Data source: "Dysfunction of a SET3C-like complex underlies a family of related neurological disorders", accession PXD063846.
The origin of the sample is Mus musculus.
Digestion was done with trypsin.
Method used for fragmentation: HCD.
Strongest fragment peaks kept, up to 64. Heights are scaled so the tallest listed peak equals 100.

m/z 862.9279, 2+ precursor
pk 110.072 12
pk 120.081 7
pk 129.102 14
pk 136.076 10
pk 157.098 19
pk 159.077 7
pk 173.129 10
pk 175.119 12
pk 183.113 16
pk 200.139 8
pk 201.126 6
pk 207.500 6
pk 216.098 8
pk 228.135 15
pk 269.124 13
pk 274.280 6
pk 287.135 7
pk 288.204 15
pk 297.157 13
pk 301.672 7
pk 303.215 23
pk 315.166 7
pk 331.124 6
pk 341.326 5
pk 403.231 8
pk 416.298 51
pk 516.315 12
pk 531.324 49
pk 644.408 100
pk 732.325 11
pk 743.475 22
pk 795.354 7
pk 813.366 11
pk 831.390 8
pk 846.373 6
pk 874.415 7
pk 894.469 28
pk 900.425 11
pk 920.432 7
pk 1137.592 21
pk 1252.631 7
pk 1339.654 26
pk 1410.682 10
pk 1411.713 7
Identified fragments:
a2	129.10
b2	157.10
int AS	159.08
a3	200.14
int GAS	216.10
b3	228.14
int GASA	287.14
b4-H2O	297.16
y2	303.22
b4	315.17
int ASDG	331.12
y3	416.30
y4	531.32
y5	644.41
b9	732.33
y6	743.48
b10-H2O	813.37
b10	831.39
y7	894.47
y10	1137.59
y11	1252.63
y12	1339.65
y13	1410.68
Best hit: VGASASDGSVC[+47.9847]VLDLRK (0.90)
Mods: trioxidation on C11
Calculated monoisotopic mass: 1723.8411 Da
Error: +0.1 ppm
Neutral mass: 1723.841 Da
Order not fixed by the main ion series: V1-G2, G8-S9, R16-K17